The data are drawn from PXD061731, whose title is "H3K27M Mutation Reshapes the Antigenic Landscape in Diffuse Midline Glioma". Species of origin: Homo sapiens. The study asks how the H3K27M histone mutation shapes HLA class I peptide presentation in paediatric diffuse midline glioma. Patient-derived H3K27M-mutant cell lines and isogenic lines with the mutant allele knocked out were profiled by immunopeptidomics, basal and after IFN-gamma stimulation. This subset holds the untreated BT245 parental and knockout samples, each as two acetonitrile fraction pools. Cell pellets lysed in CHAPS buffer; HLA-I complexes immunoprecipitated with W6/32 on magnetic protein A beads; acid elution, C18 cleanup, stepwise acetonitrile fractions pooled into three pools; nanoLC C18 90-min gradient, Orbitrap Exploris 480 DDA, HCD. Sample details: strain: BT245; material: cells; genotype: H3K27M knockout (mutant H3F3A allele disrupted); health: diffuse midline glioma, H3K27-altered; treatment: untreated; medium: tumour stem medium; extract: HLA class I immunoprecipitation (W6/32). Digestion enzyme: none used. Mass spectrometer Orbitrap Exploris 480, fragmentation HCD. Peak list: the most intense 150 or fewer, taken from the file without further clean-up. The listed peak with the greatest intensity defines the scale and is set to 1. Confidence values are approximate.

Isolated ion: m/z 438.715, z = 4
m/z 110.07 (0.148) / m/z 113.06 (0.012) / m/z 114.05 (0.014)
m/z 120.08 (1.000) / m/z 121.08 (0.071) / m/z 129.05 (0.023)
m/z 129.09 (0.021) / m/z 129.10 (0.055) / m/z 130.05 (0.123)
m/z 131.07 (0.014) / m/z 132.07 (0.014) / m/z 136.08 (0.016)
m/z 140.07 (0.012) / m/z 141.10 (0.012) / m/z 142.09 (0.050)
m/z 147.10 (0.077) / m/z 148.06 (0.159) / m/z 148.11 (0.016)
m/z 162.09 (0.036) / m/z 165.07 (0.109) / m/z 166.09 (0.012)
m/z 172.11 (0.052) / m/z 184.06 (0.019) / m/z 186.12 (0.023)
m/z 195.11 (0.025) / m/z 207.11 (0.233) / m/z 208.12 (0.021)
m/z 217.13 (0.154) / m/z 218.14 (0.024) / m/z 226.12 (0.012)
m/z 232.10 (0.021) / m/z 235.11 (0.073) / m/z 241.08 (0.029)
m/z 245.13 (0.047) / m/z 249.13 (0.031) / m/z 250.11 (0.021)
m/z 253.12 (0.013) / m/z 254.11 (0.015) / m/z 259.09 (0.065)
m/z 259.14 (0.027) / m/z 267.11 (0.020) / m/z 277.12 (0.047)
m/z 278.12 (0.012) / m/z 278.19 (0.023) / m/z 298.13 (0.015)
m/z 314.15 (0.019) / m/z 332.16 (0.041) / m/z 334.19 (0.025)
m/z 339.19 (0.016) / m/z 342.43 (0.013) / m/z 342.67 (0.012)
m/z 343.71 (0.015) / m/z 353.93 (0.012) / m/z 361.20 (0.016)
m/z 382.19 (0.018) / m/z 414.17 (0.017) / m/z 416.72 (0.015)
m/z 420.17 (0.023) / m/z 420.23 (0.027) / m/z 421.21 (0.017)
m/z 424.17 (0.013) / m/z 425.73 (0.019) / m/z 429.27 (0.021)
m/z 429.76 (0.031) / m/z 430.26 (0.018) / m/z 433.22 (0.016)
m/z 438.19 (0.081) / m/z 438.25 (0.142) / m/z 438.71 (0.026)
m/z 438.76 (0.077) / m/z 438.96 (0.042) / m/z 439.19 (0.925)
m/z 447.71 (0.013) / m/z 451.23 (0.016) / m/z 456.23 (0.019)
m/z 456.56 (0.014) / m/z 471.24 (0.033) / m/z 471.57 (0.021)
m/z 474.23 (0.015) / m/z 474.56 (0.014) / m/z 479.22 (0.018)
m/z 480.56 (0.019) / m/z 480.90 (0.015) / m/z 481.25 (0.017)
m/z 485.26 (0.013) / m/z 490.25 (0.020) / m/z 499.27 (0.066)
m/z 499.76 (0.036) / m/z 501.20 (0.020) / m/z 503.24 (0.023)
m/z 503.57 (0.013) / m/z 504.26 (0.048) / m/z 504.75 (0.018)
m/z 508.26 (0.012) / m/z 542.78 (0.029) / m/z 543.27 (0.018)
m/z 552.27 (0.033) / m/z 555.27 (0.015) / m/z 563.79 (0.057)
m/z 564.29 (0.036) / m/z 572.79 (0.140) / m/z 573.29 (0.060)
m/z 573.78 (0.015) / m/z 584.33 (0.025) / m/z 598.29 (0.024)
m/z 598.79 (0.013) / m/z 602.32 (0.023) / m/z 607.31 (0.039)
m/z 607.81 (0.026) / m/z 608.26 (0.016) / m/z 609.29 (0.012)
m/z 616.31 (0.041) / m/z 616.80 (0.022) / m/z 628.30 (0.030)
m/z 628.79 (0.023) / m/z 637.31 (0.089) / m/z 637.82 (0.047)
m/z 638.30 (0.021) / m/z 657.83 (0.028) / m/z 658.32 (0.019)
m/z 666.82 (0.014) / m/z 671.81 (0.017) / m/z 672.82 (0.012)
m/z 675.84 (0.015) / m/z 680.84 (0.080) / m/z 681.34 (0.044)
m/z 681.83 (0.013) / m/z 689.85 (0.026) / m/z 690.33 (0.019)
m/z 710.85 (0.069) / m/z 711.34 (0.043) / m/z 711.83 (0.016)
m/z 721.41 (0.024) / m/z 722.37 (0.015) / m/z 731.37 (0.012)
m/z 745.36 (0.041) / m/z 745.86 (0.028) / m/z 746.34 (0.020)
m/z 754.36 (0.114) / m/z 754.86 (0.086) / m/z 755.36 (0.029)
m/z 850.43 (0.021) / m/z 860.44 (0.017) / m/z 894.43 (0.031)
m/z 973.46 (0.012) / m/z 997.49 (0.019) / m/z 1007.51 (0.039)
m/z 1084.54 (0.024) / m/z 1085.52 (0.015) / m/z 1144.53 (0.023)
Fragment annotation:
120.08	imm F
207.11	FS-CO internal
148.06	y1+
217.13	a2+
110.07	imm H
572.79	y9++
130.05	y1-H2O+
754.36	y12++
637.31	y10++
754.86	y12++ isotope
235.11	FS internal
121.08	imm F isotope
710.85	y11++
259.09	y2-H2O+
573.29	y9++ isotope
563.79	y9-H2O++
504.26	y8++
277.12	FE internal
637.82	y10++ isotope
245.13	b2+
745.36	y12-H2O++
332.16	b3+
1007.51	y8+
564.29	y9-H2O++ isotope
552.27	y4+
894.43	y7+
249.13	FE-CO internal
628.30	y10-H2O++
755.36	y12++ 2nd isotope
745.86	y12-H2O++ isotope
218.14	a2+ isotope
503.24	y12+++
628.79	y10-NH3++
186.12	GK internal
208.12	FS-CO internal isotope
314.15	b3-H2O+
997.49	b8-NH3+
382.19	y9+++
479.22	b4+
608.26	b5+
474.23	y11+++
474.56	y11+++ isotope
447.71	y7++
424.17	y3+
609.29	y5+
Best candidate: PFSFEHIREGKFEE, 0.99
Molecular formula: C81H114N20O24
Share of listed intensity explained: 49%
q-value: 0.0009
Organism: Homo sapiens
Residues whose order the peaks leave open: P1-F2, R8-E9, F12-E13